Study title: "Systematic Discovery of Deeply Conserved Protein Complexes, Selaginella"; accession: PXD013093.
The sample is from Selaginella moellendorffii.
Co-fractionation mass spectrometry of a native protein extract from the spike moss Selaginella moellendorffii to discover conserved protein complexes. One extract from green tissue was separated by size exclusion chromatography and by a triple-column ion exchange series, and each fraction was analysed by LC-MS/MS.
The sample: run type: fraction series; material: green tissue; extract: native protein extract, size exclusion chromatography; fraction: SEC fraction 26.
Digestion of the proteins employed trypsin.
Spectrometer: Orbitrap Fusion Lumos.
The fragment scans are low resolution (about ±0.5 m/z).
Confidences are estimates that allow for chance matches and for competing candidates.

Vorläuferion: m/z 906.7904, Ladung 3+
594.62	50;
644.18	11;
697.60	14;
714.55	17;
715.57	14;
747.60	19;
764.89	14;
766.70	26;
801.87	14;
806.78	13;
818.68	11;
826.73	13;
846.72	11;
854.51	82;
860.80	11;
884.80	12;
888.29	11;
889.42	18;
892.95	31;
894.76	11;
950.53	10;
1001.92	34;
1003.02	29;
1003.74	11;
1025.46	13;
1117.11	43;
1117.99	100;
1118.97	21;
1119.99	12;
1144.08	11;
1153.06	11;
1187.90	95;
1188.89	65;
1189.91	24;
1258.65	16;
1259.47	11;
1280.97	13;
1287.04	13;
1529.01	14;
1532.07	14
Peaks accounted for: y7 747.60, y8 +L 860.80, y11 +PET 1187.90, y11²⁺ 594.62, b8 714.55, b15 1532.07, b15²⁺ 766.70, b8-NH3 697.60, b13-H2O²⁺ or y12²⁺ 644.18, y11+i 1188.89
Matches:
  GANSVEGVEASLW[+3.9949]QVPETLSEDVLGK - 30%
  another sequence or form - 70%
Neutral mass: 2717.349 Da